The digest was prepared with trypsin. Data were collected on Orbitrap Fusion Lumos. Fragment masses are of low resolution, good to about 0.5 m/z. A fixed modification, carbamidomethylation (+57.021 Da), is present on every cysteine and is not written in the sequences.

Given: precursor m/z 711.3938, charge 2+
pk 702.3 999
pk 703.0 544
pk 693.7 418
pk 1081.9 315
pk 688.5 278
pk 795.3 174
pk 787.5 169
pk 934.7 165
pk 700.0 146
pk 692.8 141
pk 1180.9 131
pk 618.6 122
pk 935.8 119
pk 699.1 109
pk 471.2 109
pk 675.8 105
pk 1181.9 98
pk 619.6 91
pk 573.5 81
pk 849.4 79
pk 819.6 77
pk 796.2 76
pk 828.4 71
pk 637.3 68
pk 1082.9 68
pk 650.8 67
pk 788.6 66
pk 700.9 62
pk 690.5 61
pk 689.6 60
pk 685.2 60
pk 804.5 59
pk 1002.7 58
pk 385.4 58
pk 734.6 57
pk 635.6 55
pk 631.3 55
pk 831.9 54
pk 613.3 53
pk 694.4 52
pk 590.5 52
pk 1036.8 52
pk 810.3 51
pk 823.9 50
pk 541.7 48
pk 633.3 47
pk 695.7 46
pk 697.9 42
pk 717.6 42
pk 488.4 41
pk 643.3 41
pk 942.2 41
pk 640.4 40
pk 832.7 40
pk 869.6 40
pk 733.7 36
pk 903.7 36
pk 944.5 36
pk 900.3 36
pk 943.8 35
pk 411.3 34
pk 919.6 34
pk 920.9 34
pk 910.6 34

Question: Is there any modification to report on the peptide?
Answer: No, none.

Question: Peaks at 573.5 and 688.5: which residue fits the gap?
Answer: The peaks are 115.0 apart, matching aspartate (D) with residue mass 115.0.

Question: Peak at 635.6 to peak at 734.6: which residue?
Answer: Here the gap is 99.0, a match for valine (V) with its residue mass of 99.1.

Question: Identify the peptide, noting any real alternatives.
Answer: QIVFFVDSTPIR
Match confidence: 99%

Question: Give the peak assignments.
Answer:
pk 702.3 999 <p-H2O 2+>
pk 703.0 544 <unknown>
pk 693.7 418 <unknown>
pk 1081.9 315 <y9>
pk 688.5 278 <y6>
pk 795.3 174 <unknown>
pk 787.5 169 <y7>
pk 934.7 165 <y8>
pk 700.0 146 <unknown>
pk 692.8 141 <unknown>
pk 1180.9 131 <y10>
pk 618.6 122 <b5-NH3>
pk 935.8 119 <y8 13C>
pk 699.1 109 <unknown>
pk 471.2 109 <unknown>
pk 675.8 105 <unknown>
pk 1181.9 98 <y10 13C>
pk 619.6 91 <unknown>
pk 573.5 81 <y5>
pk 849.4 79 <unknown>
pk 819.6 77 <unknown>
pk 796.2 76 <unknown>
pk 828.4 71 <unknown>
pk 637.3 68 <unknown>
pk 1082.9 68 <y9 13C>
pk 650.8 67 <unknown>
pk 788.6 66 <y7 13C>
pk 700.9 62 <unknown>
pk 690.5 61 <unknown>
pk 689.6 60 <y6 13C>
pk 685.2 60 <unknown>
pk 804.5 59 <unknown>
pk 1002.7 58 <unknown>
pk 385.4 58 <y3>
pk 734.6 57 <b6>
pk 635.6 55 <b5>
pk 631.3 55 <unknown>
pk 831.9 54 <unknown>
pk 613.3 53 <unknown>
pk 694.4 52 <unknown>
pk 590.5 52 <unknown>
pk 1036.8 52 <unknown>
pk 810.3 51 <unknown>
pk 823.9 50 <unknown>
pk 541.7 48 <unknown>
pk 633.3 47 <unknown>
pk 695.7 46 <unknown>
pk 697.9 42 <unknown>
pk 717.6 42 <b6-NH3>
pk 488.4 41 <b4>
pk 643.3 41 <unknown>
pk 942.2 41 <unknown>
pk 640.4 40 <unknown>
pk 832.7 40 <unknown>
pk 869.6 40 <unknown>
pk 733.7 36 <unknown>
pk 903.7 36 <unknown>
pk 944.5 36 <unknown>
pk 900.3 36 <unknown>
pk 943.8 35 <unknown>
pk 411.3 34 <unknown>
pk 919.6 34 <b8-NH3>
pk 920.9 34 <unknown>
pk 910.6 34 <unknown>

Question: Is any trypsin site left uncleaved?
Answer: No missed sites.

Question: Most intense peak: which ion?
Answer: That peak, m/z 702.3, is p-H2O 2+: the whole peptide after loss of water.

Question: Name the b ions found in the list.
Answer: b4, b5 and b6.